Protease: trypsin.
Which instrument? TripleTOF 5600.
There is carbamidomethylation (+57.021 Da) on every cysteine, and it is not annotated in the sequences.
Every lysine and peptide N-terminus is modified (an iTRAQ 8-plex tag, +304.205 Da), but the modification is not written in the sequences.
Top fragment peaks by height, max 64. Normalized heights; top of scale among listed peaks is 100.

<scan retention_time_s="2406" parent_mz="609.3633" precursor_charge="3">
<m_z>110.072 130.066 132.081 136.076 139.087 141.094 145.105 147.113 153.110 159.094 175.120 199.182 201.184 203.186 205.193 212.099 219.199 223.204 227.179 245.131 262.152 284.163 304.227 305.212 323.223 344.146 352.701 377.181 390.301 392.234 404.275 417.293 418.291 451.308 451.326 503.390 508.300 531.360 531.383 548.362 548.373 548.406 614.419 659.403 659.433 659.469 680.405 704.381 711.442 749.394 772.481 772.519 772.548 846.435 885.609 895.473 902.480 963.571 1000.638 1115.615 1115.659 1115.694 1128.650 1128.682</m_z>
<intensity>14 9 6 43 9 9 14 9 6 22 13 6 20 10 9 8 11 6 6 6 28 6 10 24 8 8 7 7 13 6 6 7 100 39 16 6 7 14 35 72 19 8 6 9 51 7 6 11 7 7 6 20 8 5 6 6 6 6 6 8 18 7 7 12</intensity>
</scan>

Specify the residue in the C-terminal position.
Lysine, i.e. K.

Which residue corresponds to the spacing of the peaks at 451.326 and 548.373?
The match is proline (P): gap 97.047, residue mass 97.053.

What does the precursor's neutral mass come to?
Evaluating 3 × (m/z − 1.00728) gives 1825.068 Da.

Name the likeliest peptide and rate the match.
IIQLLDDYPK - 99%

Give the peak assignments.
ion	m/z
imm. Y	136.08
cleaved tag	305.21
internal LDD	344.15
a1	390.30
b1	418.29
y1	451.33
a2	503.39
b2	531.38
y2	548.37
b3	659.43
y3	711.44
b4	772.52
b5	885.61
b6	1000.64
b7	1115.66

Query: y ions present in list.
y1, y2 and y3.

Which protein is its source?
Large ribosomal subunit protein uL10 (RPLP0, A0ABI7ZXW2), residues 17 to 26.

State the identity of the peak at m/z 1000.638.
m/z 1000.638 is labelled b6, which refers to the first 6 residues (IIQLLD), charge 1+.

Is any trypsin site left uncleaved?
No.